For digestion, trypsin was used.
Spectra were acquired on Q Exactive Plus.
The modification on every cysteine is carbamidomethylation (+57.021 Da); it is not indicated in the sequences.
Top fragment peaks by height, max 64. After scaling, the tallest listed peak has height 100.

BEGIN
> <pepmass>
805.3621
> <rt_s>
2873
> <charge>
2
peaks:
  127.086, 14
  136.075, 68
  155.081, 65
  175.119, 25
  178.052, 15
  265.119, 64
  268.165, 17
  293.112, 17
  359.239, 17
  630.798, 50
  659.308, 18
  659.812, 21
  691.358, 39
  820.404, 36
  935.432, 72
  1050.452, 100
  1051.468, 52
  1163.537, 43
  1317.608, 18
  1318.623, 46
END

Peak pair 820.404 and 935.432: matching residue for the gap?
Gap 115.028: aspartate (D), residue mass 115.027.

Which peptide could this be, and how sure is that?
- YEGPLDDECATAIR [99%]

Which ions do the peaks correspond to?
127.086 (internal GP-CO), 136.075 (imm(Y)), 155.081 (internal GP), 175.119 (y(1)), 265.119 (a(2)), 268.165 (internal GPL), 293.112 (b(2)), 359.239 (y(3)), 630.798 (y(11)++), 659.308 (y(12)++), 659.812 (y(12)++ M+1), 691.358 (y(6)), 820.404 (y(7)), 935.432 (y(8)), 1050.452 (y(9)), 1163.537 (y(10)), 1317.608 (y(12))